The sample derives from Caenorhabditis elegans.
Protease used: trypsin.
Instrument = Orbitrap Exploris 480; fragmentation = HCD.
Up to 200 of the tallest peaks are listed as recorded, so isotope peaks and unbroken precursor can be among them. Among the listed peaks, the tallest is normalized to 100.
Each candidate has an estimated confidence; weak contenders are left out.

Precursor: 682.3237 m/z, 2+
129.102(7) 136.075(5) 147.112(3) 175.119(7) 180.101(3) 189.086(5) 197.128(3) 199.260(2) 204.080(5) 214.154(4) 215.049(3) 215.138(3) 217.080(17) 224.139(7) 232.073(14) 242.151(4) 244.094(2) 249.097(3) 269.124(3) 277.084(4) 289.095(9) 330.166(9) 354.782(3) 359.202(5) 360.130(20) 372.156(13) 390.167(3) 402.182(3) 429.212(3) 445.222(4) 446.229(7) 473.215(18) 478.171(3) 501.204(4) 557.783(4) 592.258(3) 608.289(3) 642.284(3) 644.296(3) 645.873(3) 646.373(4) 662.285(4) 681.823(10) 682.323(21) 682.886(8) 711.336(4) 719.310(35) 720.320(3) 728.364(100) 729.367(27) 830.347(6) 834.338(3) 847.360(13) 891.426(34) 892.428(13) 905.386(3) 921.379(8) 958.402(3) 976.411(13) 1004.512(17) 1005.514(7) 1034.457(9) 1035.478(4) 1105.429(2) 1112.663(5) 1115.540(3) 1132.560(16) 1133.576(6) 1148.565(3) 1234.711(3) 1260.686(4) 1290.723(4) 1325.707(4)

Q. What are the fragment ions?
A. immonium Y at 136.075, y1 at 175.119, a2 at 204.080, b2 at 232.073, int. C(+57.02)Q at 289.095, y3 at 359.202, b3 at 360.130, y4-NH3 at 429.212, a4 at 445.222, y4 at 446.229, b4 at 473.215, y10-H2O++ at 557.783, parent++ at 682.323, y7-NH3 at 711.336, y7 at 728.364, y7 isotope at 729.367, b7-NH3 at 830.347, b7 at 847.360, y8 at 891.426, y8 isotope at 892.428, y9 at 1004.512, y9 isotope at 1005.514, y10-NH3 at 1115.540, y10 at 1132.560

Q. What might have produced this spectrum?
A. {"AC(+57.02)QLYPNASPSR": "near certain"}

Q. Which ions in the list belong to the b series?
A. b2, b3, b4 and b7.

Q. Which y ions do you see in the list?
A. y1, y3, y4, y7, y8, y9 and y10.